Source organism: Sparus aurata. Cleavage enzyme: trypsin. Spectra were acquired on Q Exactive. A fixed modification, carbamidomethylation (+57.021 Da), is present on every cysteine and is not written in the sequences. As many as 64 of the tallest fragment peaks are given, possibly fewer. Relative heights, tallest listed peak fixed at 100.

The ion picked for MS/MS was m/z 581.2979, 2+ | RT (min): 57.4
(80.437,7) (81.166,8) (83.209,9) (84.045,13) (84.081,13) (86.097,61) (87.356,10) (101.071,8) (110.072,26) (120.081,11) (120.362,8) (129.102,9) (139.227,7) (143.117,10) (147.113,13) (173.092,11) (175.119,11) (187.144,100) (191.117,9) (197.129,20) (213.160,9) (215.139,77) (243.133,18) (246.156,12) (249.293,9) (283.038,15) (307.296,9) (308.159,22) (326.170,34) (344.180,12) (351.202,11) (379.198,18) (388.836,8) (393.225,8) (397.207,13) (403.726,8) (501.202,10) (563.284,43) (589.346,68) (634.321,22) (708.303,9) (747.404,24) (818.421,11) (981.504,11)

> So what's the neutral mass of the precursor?
That works out to 1160.581 Da: (m/z − 1.00728) × 2.

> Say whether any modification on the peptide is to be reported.
No, there is none to report.

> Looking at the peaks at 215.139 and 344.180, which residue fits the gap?
A residue mass of 129.043, that of glutamate (E), matches the observed gap of 129.041.

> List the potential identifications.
{"TLENDPVFAR": "99%"}

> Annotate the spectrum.
84.045 (imm E-18) | 86.097 (imm L/I) | 120.081 (imm F) | 175.119 (y1) | 187.144 (a2) | 197.129 (b2-18) | 215.139 (b2) | 243.133 (LE internal) | 246.156 (y2) | 326.170 (b3-18) | 344.180 (b3) | 393.225 (y3) | 589.346 (y5) | 818.421 (y7)

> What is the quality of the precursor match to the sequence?
Calculated m/z 581.2986 implies an error of -1.2 ppm.

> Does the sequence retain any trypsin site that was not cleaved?
No missed sites.

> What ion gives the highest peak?
The annotation at m/z 187.144 is a2, which stands for the first 2 residues (TL), charge 1+, minus CO.